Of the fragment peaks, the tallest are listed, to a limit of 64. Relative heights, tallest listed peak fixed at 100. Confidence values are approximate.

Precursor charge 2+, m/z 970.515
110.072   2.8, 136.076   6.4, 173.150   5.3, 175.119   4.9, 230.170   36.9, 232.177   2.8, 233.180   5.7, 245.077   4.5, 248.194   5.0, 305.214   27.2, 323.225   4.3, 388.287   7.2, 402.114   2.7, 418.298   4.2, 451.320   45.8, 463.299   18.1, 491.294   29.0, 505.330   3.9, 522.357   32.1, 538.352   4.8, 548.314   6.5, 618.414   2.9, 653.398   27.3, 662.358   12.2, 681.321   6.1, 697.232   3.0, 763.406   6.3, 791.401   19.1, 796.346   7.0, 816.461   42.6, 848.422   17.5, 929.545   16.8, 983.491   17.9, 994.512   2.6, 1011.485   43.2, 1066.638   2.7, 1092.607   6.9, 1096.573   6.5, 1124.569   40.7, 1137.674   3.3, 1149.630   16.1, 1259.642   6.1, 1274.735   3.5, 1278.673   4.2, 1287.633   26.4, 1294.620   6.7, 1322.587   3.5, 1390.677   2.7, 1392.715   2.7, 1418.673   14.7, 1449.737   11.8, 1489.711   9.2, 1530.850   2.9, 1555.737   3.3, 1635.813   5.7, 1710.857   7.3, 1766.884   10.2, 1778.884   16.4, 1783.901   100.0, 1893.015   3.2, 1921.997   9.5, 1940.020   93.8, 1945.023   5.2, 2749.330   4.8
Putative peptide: [+304.2071]-WGNEGYIYMAK[+304.2071] (firm)
Molecular formula: C78[13C]14H136N16[15N]4O23S; Calculated monoisotopic mass: 1939.0159 Da; Explained intensity: 67%; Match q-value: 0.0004; Source protein: Cathepsin L1 isoform X1 (CTSL, A0A9F5J596); Position in protein: 317-327; Protein's organism: Python bivittatus
Peak labels:
mz,ion
451.320,y1 +K[+304.2071]
522.357,y2 +A
653.398,y3 +M
816.461,y4 +Y
929.545,y5 +I
1092.607,y6 +Y
1149.630,y7 +G
1278.673,y8 +E
1392.715,y9 +N
1449.737,y10 +G
491.294,b1 +[+304.2071]-W
548.314,b2 +G
662.358,b3 +N
791.401,b4 +E
848.422,b5 +G
1011.485,b6 +Y
1124.569,b7 +I
1287.633,b8 +Y
1418.673,b9 +M
1489.711,b10 +A
505.330,y2-NH3
463.299,a1
763.406,a4
983.491,a6
1096.573,a7
1259.642,a8
1390.677,a9
1940.020,precursor
136.076,imm. Y
305.214,whole tag

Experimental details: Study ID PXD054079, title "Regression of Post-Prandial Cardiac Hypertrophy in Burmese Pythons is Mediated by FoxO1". The material is from Python bivittatus. Sample details: material: heart ventricle tissue; mixed: pooled feeding timepoints (TMT multiplex). The peptides come from proteins digested with trypsin. Recorded on Q Exactive HF-X. The peak lists were processed by MaxQuant, which moves fragments of known charge to their 1+ m/z.